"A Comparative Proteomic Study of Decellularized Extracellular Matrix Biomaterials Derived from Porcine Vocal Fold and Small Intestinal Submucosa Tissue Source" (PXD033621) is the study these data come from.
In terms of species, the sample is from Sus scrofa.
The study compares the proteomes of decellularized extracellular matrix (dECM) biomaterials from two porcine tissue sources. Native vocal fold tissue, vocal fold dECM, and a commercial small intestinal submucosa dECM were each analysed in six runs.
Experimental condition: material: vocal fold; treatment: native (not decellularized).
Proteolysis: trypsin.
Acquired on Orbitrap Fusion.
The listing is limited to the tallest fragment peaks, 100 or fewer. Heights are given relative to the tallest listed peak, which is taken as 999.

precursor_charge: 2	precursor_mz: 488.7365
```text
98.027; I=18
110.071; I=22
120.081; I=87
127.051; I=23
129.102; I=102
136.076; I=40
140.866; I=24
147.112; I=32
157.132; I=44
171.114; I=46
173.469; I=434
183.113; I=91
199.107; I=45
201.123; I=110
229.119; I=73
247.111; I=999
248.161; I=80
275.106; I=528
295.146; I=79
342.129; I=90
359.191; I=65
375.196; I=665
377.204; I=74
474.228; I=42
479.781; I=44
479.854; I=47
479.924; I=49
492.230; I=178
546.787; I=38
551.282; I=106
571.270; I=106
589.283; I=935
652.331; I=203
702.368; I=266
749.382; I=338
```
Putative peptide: C[+58.0055]IIPN[+0.9840]ETK - weak; else C[+58.0055]LIPN[+0.9840]ETK - weak
Leucine and isoleucine cannot be told apart here.
Observed mass: 975.458 Da
Assigned peaks (best match):
ion	m/z
y1-H2O	129.10
y1	147.11
a2	247.11
y2	248.16
b2	275.11
y5 2+	295.15
PN[+0.9840]E internal	342.13
y3-H2O	359.19
y3	377.20
y4	492.23
y5-H2O	571.27
y5	589.28
y6	702.37